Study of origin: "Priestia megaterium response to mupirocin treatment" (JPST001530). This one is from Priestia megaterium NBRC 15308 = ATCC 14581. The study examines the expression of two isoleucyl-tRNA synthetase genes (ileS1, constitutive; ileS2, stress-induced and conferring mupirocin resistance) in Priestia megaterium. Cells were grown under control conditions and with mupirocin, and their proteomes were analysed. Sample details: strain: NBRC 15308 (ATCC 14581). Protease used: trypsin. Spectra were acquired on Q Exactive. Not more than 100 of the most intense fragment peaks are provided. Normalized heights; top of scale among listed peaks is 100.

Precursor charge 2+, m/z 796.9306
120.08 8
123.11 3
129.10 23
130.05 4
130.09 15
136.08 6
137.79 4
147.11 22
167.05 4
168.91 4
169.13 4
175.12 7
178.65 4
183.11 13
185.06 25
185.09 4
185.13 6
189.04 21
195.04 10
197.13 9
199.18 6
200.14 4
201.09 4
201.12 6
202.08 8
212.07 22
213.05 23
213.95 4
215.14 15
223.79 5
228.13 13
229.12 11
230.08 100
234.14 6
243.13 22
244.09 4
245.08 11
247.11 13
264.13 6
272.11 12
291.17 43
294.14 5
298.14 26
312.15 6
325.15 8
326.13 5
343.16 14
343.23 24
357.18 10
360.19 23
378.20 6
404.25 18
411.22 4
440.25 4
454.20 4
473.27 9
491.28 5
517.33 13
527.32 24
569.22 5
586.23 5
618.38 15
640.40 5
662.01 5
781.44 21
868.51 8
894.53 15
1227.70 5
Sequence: DNLENILYTLIGSK 99%
Molecular formula: C71H117N17O24; Calculated monoisotopic mass: 1591.8457 Da; Matched intensity: 60%; Protein's organism: Priestia megaterium; Precursor neutral mass: 1591.847 Da
Ion assignments: b2 = 230.08 | y3 = 291.17 | y1-18 = 129.10 | b2-17 = 213.05 | internal-LYT-18 = 360.19 | internal-LE = 243.13 | y1 = 147.11 | b2-18 = 212.07 | y7 = 781.44 | y4 = 404.25 | y1-17 = 130.09 | y6 = 618.38 | internal-TL = 215.14 | y8 = 894.53 | b3 = 343.16 | internal-NL = 228.13 | y5 = 517.33 | internal-NLE = 357.18 | internal-TL-18 = 197.13 | b3-18 = 325.15 | a2 = 202.08 | internal-LYT = 378.20 | imm. Y = 136.08 | y2 = 234.14 | b5-17 = 569.22 | internal-ILYT = 491.28 | b3-17 = 326.13 | internal-NL-28 = 200.14 | internal-EN = 244.09